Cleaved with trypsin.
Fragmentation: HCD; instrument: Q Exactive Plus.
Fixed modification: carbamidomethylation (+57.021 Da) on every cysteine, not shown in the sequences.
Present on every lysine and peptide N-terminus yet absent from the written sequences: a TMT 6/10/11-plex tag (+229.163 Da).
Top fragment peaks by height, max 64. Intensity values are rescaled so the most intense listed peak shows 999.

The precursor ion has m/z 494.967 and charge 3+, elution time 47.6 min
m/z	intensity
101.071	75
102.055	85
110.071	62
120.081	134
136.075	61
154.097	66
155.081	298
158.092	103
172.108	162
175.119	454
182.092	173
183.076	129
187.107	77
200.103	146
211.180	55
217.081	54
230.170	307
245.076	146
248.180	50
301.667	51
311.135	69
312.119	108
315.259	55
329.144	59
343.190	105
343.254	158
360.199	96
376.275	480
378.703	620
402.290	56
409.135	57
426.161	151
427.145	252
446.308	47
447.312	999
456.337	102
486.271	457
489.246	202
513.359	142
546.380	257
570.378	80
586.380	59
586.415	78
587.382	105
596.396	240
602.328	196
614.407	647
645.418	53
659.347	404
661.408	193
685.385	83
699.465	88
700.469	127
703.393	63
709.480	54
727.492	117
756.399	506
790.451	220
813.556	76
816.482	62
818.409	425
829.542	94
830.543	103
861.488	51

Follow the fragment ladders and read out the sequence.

In neutral form, the 3+ precursor at m/z 494.967 has a mass of 1481.879 Da.

The y-ion series, read from the C-terminus, with a start of 19.018 (water plus a proton):
y1 175.119: +156.101 = R
y3 360.199: +185.080 = a gap consistent with A + N, or G + Q
y4 489.246: +129.047 = E
y5 602.328: +113.082 = L/I
y6 659.347: +57.019 = G
y7 756.399: +97.052 = P
Gap between the last y ion and the whole peptide (MH+): 726.49 = an open gap

The b series goes from the N-terminus, and its starting value is a proton (1.007):
b1 343.254: +342.247 = L/I with the terminal +229.16
b2 456.337: +113.083 = L/I
b3 513.359: +57.022 = G
b4 614.407: +101.048 = T
b5 727.492: +113.085 = L/I

Sequence with mass gaps: LLGTLPGLE{185.080}R. L = Leu or Ile.

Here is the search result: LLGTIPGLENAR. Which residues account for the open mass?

185.080: NA, 185.080 by calculation
Calculated mass 1481.877 Da; observed 1481.879 Da.

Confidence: 99%
Ions assigned: b4 (614.407) | y7^2+ (378.703) | y7 (756.399) | y1 (175.119) | y6 (659.347) | cleaved tag (230.170) | b4-H2O (596.396) | y4 (489.246) | y5 (602.328) | b1 (343.254) | b3 (513.359) | b5 (727.492) | y10^3+ (343.190) | y1-NH3 (158.092) | b2 (456.337) | y3 (360.199) | Imm-E (102.055) | a4 (586.415) | a1 (315.259) | b5-H2O (709.480) | y5^2+ (301.667)